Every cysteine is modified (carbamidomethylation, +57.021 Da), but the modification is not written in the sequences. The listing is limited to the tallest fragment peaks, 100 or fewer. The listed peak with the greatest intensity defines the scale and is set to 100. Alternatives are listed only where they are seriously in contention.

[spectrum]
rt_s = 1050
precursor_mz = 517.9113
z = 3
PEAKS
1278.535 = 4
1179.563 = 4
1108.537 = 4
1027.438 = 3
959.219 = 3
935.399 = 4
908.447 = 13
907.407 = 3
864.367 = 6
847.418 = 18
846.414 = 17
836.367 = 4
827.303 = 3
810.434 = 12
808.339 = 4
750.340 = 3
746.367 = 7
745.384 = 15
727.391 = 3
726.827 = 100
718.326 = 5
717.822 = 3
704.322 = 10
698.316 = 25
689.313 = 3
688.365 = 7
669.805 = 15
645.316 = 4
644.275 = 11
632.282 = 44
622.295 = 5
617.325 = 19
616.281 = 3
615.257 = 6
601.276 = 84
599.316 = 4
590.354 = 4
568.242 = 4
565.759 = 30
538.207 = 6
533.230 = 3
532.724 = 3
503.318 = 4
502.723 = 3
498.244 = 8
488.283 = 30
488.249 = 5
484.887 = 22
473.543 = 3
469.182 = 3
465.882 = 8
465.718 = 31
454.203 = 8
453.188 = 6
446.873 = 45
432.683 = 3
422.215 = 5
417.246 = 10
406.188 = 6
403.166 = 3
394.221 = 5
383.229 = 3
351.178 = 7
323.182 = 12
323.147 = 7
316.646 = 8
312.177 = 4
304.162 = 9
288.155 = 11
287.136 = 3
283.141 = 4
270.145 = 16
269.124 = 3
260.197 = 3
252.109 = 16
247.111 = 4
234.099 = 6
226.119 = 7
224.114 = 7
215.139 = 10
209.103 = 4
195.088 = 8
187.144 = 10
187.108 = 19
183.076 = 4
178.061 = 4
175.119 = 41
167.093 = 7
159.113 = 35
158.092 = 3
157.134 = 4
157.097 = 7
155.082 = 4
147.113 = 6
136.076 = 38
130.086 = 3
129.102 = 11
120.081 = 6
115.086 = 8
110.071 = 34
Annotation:
175.119 → y1
304.162 → y2
417.246 → y3
488.283 → y4
617.325 → y5
688.365 → y6
745.384 → y7
908.447 → y8
565.759 → y10^2+
601.276 → y11^2+
669.805 → y12^2+
446.873 → y12^3+
698.316 → y13^2+
465.882 → y13^3+
726.827 → y14^2+
484.887 → y14^3+
157.097 → b2
351.178 → b4
422.215 → b5
644.275 → b7
864.367 → b9
432.683 → b9^2+
935.399 → b10
532.724 → b11^2+
568.242 → b12^2+
689.313 → b14^2+
158.092 → y1-NH3
287.136 → y2-NH3
599.316 → y5-H2O
717.822 → y14-H2O^2+
129.102 → a2
323.182 → a4
394.221 → a5
616.281 → a7
836.367 → a9
907.407 → a10
167.093 → internal GH-CO
195.088 → internal GH
209.103 → internal HA
252.109 → internal GGH
323.147 → internal GGHA
110.071 → Imm-H
136.076 → Imm-Y
533.230 → b11^2+ 13C
718.326 → y14-H2O^2+ 13C
Potential peptides:
1. VGGHAAEYGAEALER + a sodium ion in place of a proton (+21.982 Da) (site open) [90%]

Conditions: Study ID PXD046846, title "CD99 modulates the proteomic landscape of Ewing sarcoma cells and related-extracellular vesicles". Sampled organism(s): Homo sapiens. Experimental condition: strain: TC-71; material: extracellular vesicles from cell culture medium; health: Ewing sarcoma; medium: IMDM with 10% vesicle-depleted fetal bovine serum; time: 24 h conditioning; extract: RIPA lysate, tryptic digest. Proteins were subjected to digestion with trypsin. The instrument used was Q Exactive.